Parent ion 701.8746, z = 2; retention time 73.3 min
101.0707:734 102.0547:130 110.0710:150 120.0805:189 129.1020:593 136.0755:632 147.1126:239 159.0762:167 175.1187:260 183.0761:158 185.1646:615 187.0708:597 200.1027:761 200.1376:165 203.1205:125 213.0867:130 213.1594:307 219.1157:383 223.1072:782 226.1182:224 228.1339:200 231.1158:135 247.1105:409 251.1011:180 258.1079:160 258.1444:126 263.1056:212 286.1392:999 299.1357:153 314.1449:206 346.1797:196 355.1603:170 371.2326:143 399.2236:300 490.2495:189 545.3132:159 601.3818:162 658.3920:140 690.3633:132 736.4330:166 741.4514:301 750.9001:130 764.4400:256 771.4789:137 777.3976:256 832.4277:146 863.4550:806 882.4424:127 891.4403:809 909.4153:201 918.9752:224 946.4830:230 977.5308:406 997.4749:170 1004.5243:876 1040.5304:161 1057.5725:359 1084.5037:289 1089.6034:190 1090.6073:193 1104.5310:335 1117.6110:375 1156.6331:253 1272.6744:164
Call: GEVIINSSILDDK
Confidence in the match: near certain, 99%
Mods: none | Calculated mass: 1401.7351 Da | Error: -0.3 ppm | Intensity explained: 30% | Backbone bonds with an ion: 8 of 12 | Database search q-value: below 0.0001 | Order not shown by the fragments: G1-E2, S8-I9, L10-D12
Fragment assignments: imm(E) at 102.0547, y1-H2O+ at 129.1020, y1+ at 147.1126, a2+ at 159.0762, b2+ at 187.0708, a3+ at 258.1444, b3+ at 286.1392, b4+ at 399.2236, y4+ at 490.2495, y6+ at 690.3633, y7+ at 777.3976, y8+ at 891.4403, y9+ at 1004.5243, y10+ at 1117.6110

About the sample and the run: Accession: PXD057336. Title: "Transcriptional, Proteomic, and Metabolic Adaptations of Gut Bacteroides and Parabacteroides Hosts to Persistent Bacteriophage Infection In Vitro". Digested with trypsin. Peptides were fragmented with HCD and the spectra were recorded on Orbitrap Exploris 480.